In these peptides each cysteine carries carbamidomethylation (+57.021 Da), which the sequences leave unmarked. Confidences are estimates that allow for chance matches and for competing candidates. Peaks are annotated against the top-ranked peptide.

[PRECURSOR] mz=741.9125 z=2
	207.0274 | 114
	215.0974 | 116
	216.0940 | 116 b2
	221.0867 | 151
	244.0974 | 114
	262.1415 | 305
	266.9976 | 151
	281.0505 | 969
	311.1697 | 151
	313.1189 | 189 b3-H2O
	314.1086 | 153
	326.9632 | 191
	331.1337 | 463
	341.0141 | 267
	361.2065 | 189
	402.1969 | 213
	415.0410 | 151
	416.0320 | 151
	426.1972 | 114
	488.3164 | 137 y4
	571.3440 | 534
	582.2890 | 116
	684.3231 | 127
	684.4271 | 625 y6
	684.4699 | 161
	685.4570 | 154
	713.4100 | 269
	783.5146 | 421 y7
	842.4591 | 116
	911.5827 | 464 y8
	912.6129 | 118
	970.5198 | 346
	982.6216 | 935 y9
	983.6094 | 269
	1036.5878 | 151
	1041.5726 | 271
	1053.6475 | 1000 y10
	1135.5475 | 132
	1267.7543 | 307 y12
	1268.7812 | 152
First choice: SQDVAAQVPVTLVR
Chance of being right: 0.90
Mods: none
Theoretical neutral mass: 1481.8202 Da
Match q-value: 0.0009
Precursor neutral mass: 1481.810 Da
Stretches of unproven order: S1-Q2, D3-V4, P9-V10, T11-R14

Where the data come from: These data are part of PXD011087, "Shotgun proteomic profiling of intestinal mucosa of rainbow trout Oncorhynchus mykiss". Taxonomy: Oncorhynchus mykiss. Conditions of this sample: material: posterior intestinal mucosa; treatment: mock exposure (sterile tryptic soya broth); time: 3 days post exposure; extract: FASP tryptic digest. Protease for the digest: trypsin. The mass spectrometer was TripleTOF 5600.